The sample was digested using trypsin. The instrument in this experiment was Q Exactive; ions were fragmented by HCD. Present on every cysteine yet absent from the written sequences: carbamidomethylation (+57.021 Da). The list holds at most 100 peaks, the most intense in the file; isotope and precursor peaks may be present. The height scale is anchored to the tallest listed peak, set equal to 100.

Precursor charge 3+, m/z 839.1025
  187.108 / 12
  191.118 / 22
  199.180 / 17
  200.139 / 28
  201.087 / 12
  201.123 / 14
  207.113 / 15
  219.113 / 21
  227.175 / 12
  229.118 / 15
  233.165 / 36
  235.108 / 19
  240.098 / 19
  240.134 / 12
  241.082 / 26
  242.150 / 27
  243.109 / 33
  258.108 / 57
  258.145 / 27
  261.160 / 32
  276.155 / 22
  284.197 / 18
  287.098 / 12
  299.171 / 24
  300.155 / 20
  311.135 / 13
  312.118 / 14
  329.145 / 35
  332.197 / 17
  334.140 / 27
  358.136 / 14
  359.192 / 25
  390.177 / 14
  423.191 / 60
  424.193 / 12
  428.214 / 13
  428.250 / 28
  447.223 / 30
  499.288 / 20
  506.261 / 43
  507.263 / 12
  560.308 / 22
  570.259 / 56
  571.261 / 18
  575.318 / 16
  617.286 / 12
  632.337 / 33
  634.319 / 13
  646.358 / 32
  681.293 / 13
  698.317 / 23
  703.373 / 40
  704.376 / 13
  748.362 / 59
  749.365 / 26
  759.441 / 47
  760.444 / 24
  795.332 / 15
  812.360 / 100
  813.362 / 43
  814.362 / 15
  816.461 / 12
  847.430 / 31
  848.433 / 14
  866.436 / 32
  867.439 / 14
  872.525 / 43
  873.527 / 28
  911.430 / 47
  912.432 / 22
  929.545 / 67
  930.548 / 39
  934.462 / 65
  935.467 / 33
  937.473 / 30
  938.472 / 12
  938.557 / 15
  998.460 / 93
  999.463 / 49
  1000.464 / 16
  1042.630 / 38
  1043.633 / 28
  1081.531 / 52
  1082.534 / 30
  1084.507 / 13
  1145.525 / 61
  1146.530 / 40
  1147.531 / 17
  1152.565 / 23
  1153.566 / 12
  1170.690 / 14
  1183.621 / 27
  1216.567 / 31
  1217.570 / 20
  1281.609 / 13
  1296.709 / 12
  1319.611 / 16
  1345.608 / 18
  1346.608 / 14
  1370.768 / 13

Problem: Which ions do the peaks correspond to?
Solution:
* 276.155 = y2
* 423.191 = y3
* 570.259 = y4
* 698.317 = y5
* 812.360 = y6
* 911.430 = y7
* 998.460 = y8
* 1145.525 = y9
* 1216.567 = y10
* 1345.608 = y11
* 200.139 = b2
* 428.250 = b4
* 499.288 = b5
* 646.358 = b6
* 759.441 = b7
* 872.525 = b8
* 929.545 = b9
* 1042.630 = b10
* 1170.690 = b11
* 1370.768 = b13
* 258.145 = y2-H2O
* 359.192 = y3-CH4SO
* 506.261 = y4-CH4SO
* 634.319 = y5-CH4SO
* 681.293 = y5-NH3
* 748.362 = y6-CH4SO
* 795.332 = y6-NH3
* 847.430 = y7-CH4SO
* 934.462 = y8-CH4SO
* 1081.531 = y9-CH4SO
* 1152.565 = y10-CH4SO
* 1281.609 = y11-CH4SO
* 284.197 = LLG internal
* 299.171 = GLQ internal
* 300.155 = LDA internal
* 311.135 = QEA-H2O internal
* 329.145 = QEA internal
* 332.197 = AFL internal
* 334.140 = DAF internal
* 390.177 = NQF internal
* 428.214 = GLQE internal
* 447.223 = LDAF internal
* 424.193 = y3 isotope
* 507.263 = y4-CH4SO isotope
* 571.261 = y4 isotope
* 749.365 = y6-CH4SO isotope
* 760.444 = b7 isotope
* 813.362 = y6 isotope
* 814.362 = y6 2nd isotope
* 848.433 = y7-CH4SO isotope
* 873.527 = b8 isotope
* 912.432 = y7 isotope
* 930.548 = b9 isotope
* 935.467 = y8-CH4SO isotope
* 999.463 = y8 isotope
* 1000.464 = y8 2nd isotope
* 1043.633 = b10 isotope
* 1082.534 = y9-CH4SO isotope
* 1146.530 = y9 isotope
* 1147.531 = y9 2nd isotope
* 1153.566 = y10-CH4SO isotope
* 1217.570 = y10 isotope
* 1346.608 = y11 isotope

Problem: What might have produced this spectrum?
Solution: AKLDAFLLGLQEAFSVNQFM[Oxidation]EK (99%)
Probable second peptide in the scan: NDGALGVITDFTDIM[Oxidation]AYAGNTAAAK (3+), giving b3 287.098, b4 358.136, y6 575.318, y7 632.337, y8 703.373, y9 866.436, y10 937.473, y11 1084.507, b13 1319.611